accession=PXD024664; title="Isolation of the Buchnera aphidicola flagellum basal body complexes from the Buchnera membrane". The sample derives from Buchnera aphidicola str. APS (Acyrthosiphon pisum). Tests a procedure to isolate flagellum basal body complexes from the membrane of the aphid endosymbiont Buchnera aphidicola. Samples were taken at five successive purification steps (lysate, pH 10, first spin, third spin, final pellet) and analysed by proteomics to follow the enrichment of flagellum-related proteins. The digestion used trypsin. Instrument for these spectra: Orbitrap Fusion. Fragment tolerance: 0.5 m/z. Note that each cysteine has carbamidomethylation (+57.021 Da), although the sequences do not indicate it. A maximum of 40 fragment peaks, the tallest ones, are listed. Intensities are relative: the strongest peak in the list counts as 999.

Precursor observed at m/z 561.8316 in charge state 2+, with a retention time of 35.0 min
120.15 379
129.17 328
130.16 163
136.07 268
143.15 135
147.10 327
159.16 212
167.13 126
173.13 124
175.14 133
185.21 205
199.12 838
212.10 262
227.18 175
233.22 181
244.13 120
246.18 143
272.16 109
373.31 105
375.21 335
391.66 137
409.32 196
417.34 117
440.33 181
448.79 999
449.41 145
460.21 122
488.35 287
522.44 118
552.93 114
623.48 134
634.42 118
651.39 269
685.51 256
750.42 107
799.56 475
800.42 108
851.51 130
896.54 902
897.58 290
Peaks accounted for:
y1+	147.10
y2+	246.18
y3+	409.32
y4+	522.44
y5+	685.51
y6+	799.56
y7+	896.54
y7++	448.79
b2+	227.18
y1-H2O+	129.17
a2+	199.12
p-H2O++	552.93
immonium Y	136.07
y6+ isotope	800.42
y7+ isotope	897.58
Matches:
- LLPNYLYVK, 0.99
PTMs: none
Elemental formula: C56H87N11O13
Calculated monoisotopic mass: 1121.6485 Da
Bond coverage: 7 of 8
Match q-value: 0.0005
Neutral mass: 1121.649 Da
Residues whose order the peaks leave open: none